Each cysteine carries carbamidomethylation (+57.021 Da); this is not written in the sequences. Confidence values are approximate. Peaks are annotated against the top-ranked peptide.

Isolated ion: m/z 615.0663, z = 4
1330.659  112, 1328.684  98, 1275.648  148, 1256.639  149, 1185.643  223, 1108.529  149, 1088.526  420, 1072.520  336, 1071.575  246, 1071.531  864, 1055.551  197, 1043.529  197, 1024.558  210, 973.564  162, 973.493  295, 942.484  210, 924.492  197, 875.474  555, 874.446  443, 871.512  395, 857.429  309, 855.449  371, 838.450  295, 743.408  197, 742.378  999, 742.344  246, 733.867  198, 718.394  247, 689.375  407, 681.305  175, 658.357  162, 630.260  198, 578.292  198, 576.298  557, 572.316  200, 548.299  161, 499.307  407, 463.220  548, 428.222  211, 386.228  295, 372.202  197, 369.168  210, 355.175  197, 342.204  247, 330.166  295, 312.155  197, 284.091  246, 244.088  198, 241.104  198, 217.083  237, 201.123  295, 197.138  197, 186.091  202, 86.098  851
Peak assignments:
  463.220 y4+
  576.298 y5+ +L
  689.375 y6+ +L
  874.446 y8+ +GQ
  499.307 b4+
  742.378 b6+ +DQ
  855.449 b7+ +L
  942.484 b8+ +S
  1071.531 b9+ +E
  1055.551 b19++
  857.429 y8-NH3+
  838.450 b7-NH3+
  924.492 b8-H2O+
  733.867 b13-H2O++
  201.123 internal LS
  86.098 L/I immonium
Rank 1: RQTLDQLSEIGQDVGQLLDNSK, probability 90%
Calculated mass: 2456.2507 Da; Explained intensity: 45%; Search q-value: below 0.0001; From protein: Utrophin (UTRN, P46939); Location: 584-605; Order not fixed by the main ion series: R1-L4, D5-Q6, I10-V14, G15-Q16, N20-K22

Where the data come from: Biological source: Homo sapiens. The sample: strain: 201B7 induced pluripotent stem cell line (passage 32); material: cell lysate tryptic digest. Digestion was done with trypsin. What were the spectra measured on? TripleTOF 5600.